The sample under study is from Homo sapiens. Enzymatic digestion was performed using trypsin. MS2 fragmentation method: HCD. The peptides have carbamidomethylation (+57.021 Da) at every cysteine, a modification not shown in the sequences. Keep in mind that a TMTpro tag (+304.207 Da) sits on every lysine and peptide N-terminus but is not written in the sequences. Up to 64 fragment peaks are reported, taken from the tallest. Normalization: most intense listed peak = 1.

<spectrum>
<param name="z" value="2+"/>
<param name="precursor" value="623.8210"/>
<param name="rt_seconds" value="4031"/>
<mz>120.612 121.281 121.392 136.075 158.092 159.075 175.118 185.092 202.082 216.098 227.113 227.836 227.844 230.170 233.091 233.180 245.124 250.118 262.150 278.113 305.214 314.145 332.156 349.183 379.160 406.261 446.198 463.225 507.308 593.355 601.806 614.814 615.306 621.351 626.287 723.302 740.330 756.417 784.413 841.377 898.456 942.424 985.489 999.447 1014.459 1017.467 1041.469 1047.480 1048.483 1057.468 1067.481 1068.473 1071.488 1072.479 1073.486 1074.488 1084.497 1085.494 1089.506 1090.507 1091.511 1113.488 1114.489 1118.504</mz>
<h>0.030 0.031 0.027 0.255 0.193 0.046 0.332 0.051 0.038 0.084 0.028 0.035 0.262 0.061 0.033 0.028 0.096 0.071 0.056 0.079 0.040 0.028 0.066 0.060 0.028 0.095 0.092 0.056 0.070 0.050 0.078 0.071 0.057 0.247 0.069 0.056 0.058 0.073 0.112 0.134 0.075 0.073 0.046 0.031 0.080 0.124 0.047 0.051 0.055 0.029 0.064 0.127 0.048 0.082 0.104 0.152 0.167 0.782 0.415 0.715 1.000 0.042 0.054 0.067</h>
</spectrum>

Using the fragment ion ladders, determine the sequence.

The precursor ion (m/z 623.8210, charge 2+) has a neutral mass of 1245.627 Da.

y-ion series, C-terminus onward, starting at 19.018 (water plus a proton):
y1 175.118: +156.100 = R
y2 262.150: +87.032 = S
y3 349.183: +87.033 = S
y4 463.225: +114.042 = N
y5 626.287: +163.062 = Y
y6 740.330: +114.043 = N
y7 841.377: +101.047 = T
Final y -> MH+: 405.26 = T with the terminal +304.21

Starting from a proton (1.007), the b series reads from the N-terminus:
b1 406.261: +405.254 = T with the terminal +304.21
b2 507.308: +101.047 = T
b3 621.351: +114.043 = N
b4 784.413: +163.062 = Y
b5 898.456: +114.043 = N
b6 985.489: +87.033 = S
End of the b ladder to MH+ - H2O: 243.14 = a gap consistent with R + S

Assigned peptide TTNYNSSR, theoretical mass 1245.627 Da.

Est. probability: 0.99
Interpreted peaks: [(136.075, "imm(Y)"), (158.092, "y1-NH3"), (175.118, "y1"), (245.124, "y2-NH3"), (262.150, "y2"), (305.214, "tag ion"), (332.156, "y3-NH3"), (349.183, "y3"), (379.160, "internal-TNY"), (406.261, "b1"), (446.198, "y4-NH3"), (463.225, "y4"), (507.308, "b2"), (593.355, "a3"), (614.814, "p-H2O 2+"), (615.306, "p-NH3 2+"), (621.351, "b3"), (626.287, "y5"), (723.302, "y6-NH3"), (740.330, "y6"), (756.417, "a4"), (784.413, "b4"), (841.377, "y7"), (898.456, "b5"), (985.489, "b6")]